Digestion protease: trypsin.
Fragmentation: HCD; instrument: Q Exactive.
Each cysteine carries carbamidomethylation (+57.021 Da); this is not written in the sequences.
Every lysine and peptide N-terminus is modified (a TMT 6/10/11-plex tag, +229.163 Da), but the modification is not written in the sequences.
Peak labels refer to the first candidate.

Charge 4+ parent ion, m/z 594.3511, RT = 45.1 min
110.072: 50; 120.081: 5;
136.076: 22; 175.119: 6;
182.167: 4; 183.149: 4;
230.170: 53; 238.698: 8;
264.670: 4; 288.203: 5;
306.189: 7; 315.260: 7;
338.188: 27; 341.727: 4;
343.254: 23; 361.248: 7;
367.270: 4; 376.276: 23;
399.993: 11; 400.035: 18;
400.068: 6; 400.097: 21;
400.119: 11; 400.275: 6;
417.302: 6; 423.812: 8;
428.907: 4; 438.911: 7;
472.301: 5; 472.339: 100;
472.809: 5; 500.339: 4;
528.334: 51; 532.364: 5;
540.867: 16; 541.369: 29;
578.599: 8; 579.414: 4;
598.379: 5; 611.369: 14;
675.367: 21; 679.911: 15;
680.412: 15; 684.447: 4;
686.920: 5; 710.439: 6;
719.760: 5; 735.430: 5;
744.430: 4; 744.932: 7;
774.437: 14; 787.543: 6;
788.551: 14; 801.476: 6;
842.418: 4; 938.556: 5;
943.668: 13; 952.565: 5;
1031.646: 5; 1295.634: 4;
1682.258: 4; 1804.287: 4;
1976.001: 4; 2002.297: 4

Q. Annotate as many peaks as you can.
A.
y1	376.276
y2++	367.270
y3++	423.812
y4	943.668
y4++	472.339
y5++	540.867
y6++	598.379
y7++	679.911
y8++	744.430
b1	343.254
b2	400.275
b3	528.334
b4	675.367
b5	774.437
y8-H2O++	735.430
b4-CH4SO	611.369
b5-CH4SO	710.439
b7-CH4SO	952.565
a1	315.260
a3	500.339
imm. H	110.072
imm. Y	136.076
cleaved tag	230.170
y7++ M+1	680.412
y8++ M+1	744.932

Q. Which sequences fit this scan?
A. LGQM(ox)VLEYDHPLKK, near certain, 99%

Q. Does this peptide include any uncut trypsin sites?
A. The peptide has 1, after K13.

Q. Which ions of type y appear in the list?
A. y1, y2, y3, y4, y5, y6, y7 and y8.

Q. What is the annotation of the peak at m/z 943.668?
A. m/z 943.668 is identified as y4, representing the last 4 residues (PLKK), charge 1+.

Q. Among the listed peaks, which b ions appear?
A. b1, b2, b3, b4 and b5.